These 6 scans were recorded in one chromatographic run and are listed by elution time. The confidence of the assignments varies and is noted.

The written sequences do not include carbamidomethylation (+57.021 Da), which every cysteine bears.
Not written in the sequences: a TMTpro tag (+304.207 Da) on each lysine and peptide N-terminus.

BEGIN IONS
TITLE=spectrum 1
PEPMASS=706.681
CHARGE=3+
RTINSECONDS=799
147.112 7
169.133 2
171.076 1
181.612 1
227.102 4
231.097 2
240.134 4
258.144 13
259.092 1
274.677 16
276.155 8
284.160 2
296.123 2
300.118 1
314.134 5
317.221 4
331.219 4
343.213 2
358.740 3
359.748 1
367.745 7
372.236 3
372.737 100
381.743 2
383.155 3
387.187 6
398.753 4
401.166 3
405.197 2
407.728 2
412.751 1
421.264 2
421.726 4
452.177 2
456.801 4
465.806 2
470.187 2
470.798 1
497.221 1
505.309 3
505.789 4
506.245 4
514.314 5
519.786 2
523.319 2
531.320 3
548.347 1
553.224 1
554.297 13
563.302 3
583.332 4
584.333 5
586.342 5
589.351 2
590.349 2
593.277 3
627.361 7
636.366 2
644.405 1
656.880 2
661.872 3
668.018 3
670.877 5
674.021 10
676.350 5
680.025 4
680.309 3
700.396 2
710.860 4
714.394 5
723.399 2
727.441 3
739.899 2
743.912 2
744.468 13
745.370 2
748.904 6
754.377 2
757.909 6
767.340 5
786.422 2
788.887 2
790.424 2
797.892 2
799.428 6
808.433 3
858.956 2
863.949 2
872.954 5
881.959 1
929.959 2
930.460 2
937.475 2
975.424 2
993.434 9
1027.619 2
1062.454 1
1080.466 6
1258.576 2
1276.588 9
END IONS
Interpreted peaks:
y3++: 372.737
y5-H3PO4++: 470.798
y6-H3PO4++: 514.314
y5++: 519.786
y6-H2O++: 554.297
y6++: 563.302
parent-H3PO4+++: 674.021
y3-NH3: 727.441
y3: 744.468
b6-H2O: 975.424
b6: 993.434
y6-H3PO4: 1027.619
b7-H2O: 1062.454
b7: 1080.466
b9-H3PO4: 1276.588
Proposed sequence: SFAESS(+79.97)SLT(+79.97)KHR, less likely, 30%; or SFAES(+79.97)SSLT(+79.97)KHR, less likely, 20%; or S(+79.97)FAESSSLT(+79.97)KHR, less likely, 10%
Same sequence; the site is what is uncertain.

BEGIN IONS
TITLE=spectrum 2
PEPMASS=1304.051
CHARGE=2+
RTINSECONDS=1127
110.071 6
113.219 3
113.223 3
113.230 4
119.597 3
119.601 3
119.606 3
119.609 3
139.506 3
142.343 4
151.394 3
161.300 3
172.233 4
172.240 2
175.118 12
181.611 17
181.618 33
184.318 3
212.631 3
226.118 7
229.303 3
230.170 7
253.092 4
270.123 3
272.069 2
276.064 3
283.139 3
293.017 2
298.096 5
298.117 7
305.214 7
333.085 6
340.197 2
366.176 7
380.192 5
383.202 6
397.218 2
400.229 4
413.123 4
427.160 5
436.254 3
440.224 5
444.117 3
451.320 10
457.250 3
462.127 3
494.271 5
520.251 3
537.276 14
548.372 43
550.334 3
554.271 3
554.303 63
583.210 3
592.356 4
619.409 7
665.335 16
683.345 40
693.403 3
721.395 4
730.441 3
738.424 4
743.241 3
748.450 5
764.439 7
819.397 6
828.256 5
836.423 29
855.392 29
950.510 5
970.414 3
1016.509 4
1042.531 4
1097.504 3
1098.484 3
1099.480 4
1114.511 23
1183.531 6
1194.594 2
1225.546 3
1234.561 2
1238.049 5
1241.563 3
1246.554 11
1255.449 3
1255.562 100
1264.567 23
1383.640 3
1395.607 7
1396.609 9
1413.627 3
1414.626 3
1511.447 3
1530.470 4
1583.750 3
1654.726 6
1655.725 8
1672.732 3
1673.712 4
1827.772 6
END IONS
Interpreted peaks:
y1: 175.118
internal GPQ: 283.139
tag ion: 305.214
internal PGPQ: 380.192
y3-NH3: 383.202
y3: 400.229
b1: 436.254
y4-NH3: 440.224
y4: 457.250
y5-NH3: 537.276
y5: 554.303
b2: 592.356
y6-H2O: 665.335
y6: 683.345
a3: 693.403
b3: 721.395
b4-NH3: 819.397
b4: 836.423
y8: 855.392
y9: 970.414
y10: 1098.484
y10 isotope: 1099.480
b6: 1114.511
b7-H3PO4: 1183.531
y13-H3PO4: 1395.607
y13-H3PO4 isotope: 1396.609
b11-H3PO4: 1654.726
b11-H3PO4 isotope: 1655.725
y15-H3PO4: 1673.712
Proposed sequence: MREDYDS(+79.97)VEQDGDEPGPQR, almost certain, 99%
Modifications: phosphorylation on S7 | Share of listed intensity explained: 41% | Bonds covered: 13 of 18 | Species: Homo sapiens

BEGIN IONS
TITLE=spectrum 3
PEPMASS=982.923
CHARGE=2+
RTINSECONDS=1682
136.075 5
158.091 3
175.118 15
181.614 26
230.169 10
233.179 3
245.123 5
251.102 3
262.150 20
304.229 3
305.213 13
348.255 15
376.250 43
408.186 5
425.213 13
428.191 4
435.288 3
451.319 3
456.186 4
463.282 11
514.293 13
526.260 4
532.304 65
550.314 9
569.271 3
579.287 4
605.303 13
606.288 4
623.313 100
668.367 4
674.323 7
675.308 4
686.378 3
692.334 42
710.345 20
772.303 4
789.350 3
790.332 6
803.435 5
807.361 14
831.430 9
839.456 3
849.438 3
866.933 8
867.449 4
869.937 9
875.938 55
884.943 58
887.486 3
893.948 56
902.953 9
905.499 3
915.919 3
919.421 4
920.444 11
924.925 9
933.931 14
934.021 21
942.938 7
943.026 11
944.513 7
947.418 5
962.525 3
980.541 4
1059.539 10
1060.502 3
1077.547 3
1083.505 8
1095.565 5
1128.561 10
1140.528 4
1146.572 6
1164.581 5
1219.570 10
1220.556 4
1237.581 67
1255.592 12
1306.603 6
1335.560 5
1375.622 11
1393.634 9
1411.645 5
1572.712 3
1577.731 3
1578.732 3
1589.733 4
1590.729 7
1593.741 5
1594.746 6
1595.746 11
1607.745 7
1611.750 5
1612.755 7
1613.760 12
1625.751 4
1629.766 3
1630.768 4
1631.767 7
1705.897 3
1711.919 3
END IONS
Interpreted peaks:
imm. Y: 136.075
y1-NH3: 158.091
y1: 175.118
y2-NH3: 245.123
internal YS: 251.102
y2: 262.150
tag ion: 305.213
a1: 348.255
b1: 376.250
y3-NH3: 408.186
y3: 425.213
a2: 435.288
b2: 463.282
y4: 526.260
b3-H3PO4: 532.304
y5-H2O: 605.303
y5-NH3: 606.288
y5: 623.313
b5-H3PO4: 686.378
y6-H3PO4: 692.334
y6-H2O: 772.303
y7-H3PO4: 807.361
b6-H3PO4: 849.438
a6: 919.421
y8-H3PO4: 920.444
parent-H3PO4++: 933.931
b6: 947.418
b7-H3PO4: 962.525
b7: 1060.502
b8-H3PO4: 1077.547
y9-H3PO4: 1083.505
y10-H3PO4: 1140.528
y11-H3PO4: 1237.581
y11: 1335.560
Proposed sequence: ASS(+79.97)PGYIDS(+79.97)PTYSR, almost certain, 99%
Modifications: phosphorylation on S3 and phosphorylation on S9 | Share of listed intensity explained: 47% | Bonds covered: 10 of 13 | Species: Homo sapiens

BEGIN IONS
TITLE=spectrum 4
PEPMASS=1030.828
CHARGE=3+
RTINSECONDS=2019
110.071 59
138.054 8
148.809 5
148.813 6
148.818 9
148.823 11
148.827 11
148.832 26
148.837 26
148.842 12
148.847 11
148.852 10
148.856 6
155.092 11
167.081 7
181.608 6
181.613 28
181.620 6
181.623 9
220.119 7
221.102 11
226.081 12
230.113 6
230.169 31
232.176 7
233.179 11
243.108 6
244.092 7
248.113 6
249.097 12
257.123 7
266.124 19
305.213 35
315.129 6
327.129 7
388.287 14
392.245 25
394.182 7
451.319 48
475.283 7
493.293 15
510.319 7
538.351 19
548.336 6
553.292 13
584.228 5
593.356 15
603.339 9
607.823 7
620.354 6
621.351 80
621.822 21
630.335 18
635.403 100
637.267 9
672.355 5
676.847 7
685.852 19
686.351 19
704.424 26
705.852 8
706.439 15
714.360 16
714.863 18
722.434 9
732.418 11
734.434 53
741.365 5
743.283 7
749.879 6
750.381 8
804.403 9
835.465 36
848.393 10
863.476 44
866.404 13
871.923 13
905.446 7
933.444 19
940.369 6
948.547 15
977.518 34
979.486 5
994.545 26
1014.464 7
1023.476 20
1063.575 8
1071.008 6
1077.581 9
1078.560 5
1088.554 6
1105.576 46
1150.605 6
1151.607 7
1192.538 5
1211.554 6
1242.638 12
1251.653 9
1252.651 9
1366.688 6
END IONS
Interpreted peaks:
imm. H: 110.071
internal EN-H2O: 226.081
internal TQ: 230.113
internal NQ: 243.108
internal EN: 244.092
internal QGA: 257.123
internal QH: 266.124
tag ion: 305.213
internal AQD: 315.129
b1: 392.245
internal QHQ: 394.182
y1: 451.319
b2-H2O: 475.283
b2: 493.293
y2: 538.351
a3: 593.356
b3-H2O: 603.339
b3: 621.351
b8++: 621.822
y3: 635.403
b9-H2O++: 676.847
b9++: 685.852
b9++ isotope: 686.351
y4-H3PO4: 704.424
b10-NH3++: 705.852
a4: 706.439
b10++: 714.360
b10++ isotope: 714.863
b4: 734.434
b11-NH3++: 741.365
b11++: 749.879
b11++ isotope: 750.381
y5-H3PO4: 835.465
b5: 863.476
y5: 933.444
y6-H3PO4: 948.547
b6: 977.518
b16-NH3++: 1014.464
y7-H3PO4: 1063.575
b17-NH3++: 1071.008
a7: 1077.581
b7-NH3: 1088.554
b7: 1105.576
y8-H3PO4: 1150.605
y8-H3PO4 isotope: 1151.607
b8: 1242.638
y9-H3PO4: 1251.653
y9-H3PO4 isotope: 1252.651
y10-H3PO4: 1366.688
Proposed sequence: STQIENQHQGAQDTSDLMS(+79.97)PSK, almost certain, 99%
Modifications: phosphorylation on S19 | Share of listed intensity explained: 64% | Bonds covered: 15 of 21 | Species: Homo sapiens

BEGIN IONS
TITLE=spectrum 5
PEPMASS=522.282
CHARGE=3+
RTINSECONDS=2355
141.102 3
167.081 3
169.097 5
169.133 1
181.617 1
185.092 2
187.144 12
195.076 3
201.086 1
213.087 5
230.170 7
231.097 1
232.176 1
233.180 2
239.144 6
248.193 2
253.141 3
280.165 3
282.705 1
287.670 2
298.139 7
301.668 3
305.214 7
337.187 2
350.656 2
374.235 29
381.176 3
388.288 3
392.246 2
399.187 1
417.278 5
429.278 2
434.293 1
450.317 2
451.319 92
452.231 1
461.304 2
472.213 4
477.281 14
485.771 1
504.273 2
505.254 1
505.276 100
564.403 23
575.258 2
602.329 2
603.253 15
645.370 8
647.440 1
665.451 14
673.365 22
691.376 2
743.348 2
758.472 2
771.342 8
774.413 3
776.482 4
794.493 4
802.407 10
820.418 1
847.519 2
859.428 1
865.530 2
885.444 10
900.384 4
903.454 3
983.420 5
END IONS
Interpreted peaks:
internal PA-CO: 141.102
internal PA: 169.097
internal AE: 201.086
internal ET-H2O: 213.087
internal ET: 231.097
y2++: 282.705
internal PAE: 298.139
tag ion: 305.214
internal PAET: 399.187
y1-NH3: 434.293
y1: 451.319
b1: 472.213
b2-H3PO4: 505.276
y2: 564.403
a2: 575.258
b3-H3PO4: 602.329
b2: 603.253
y3-H2O: 647.440
y3: 665.451
b4-H3PO4: 673.365
a4: 743.348
b4: 771.342
y4-H2O: 776.482
y4: 794.493
b5-H3PO4: 802.407
y5-H2O: 847.519
y5: 865.530
b5: 900.384
b6-H3PO4: 903.454
b6-H2O: 983.420
Proposed sequence: S(+79.97)MPAETIK, almost certain, 99%
Modifications: phosphorylation on S1 | Share of listed intensity explained: 70% | Bonds covered: 7 of 7 | Species: Homo sapiens

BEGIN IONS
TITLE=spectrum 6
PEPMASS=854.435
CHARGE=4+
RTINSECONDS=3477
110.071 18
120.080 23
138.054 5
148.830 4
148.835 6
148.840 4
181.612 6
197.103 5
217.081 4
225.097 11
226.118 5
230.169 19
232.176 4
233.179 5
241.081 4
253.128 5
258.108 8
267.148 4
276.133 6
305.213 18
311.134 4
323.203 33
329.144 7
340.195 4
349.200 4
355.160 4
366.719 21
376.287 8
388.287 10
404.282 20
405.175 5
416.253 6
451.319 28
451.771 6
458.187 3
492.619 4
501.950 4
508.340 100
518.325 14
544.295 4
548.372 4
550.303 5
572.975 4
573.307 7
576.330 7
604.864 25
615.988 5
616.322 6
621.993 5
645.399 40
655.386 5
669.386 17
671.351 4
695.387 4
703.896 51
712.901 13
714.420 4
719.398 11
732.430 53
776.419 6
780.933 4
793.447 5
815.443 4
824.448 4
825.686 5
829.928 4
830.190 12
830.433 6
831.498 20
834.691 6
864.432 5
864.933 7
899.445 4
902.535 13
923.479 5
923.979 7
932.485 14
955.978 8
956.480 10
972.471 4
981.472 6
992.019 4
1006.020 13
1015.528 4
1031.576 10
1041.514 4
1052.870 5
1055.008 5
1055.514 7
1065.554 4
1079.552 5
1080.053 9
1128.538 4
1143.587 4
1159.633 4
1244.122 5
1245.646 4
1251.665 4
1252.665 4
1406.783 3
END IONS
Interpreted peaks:
imm. H: 110.071
imm. F: 120.080
internal SH-CO: 197.103
internal SE: 217.081
internal SH: 225.097
internal QE: 258.108
internal FQ: 276.133
tag ion: 305.213
internal QEA-H2O: 311.134
y3++: 323.203
internal QEA: 329.144
y4++: 366.719
a1: 376.287
b1: 404.282
internal FQE: 405.175
y5++: 416.253
y1: 451.319
y6++: 451.771
internal PGSSE: 458.187
y2: 508.340
b2: 518.325
b6++: 604.864
y3: 645.399
b7++: 669.386
b8-H3PO4++: 703.896
y4-H2O: 714.420
b4: 719.398
y4: 732.430
b5: 776.419
b10-H3PO4++: 780.933
b11-H3PO4++: 824.448
b10++: 829.928
b10++ isotope: 830.433
y5: 831.498
b11-H2O++: 864.432
b11-H2O++ isotope: 864.933
y19+++: 899.445
y6: 902.535
b13-H3PO4++: 932.485
y15++: 955.978
y15++ isotope: 956.480
b13-H2O++: 972.471
b13++: 981.472
b14-H3PO4++: 1006.020
y7: 1031.576
b14++: 1055.008
b14++ isotope: 1055.514
b15-H3PO4++: 1079.552
b15-H3PO4++ isotope: 1080.053
b15++: 1128.538
b16-H3PO4++: 1143.587
y8: 1159.633
b8-H3PO4: 1406.783
Proposed sequence: VNSNGKES(+79.97)PGSSEFFQEAVSHGK, almost certain, 99%
Modifications: phosphorylation on S8 | Share of listed intensity explained: 74% | Bonds covered: 18 of 22 | Species: Homo sapiens

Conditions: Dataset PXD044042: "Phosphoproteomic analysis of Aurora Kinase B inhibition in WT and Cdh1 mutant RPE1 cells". This sample is of Homo sapiens origin. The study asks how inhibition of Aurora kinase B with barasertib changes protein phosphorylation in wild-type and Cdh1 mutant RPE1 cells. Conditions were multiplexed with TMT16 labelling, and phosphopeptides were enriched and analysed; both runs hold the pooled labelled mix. Sample details: strain: RPE1; material: cells; tmt mix: wild type and Cdh1 mutant, barasertib and untreated. Cleaved with trypsin. How were the spectra acquired? On Orbitrap Eclipse, using HCD.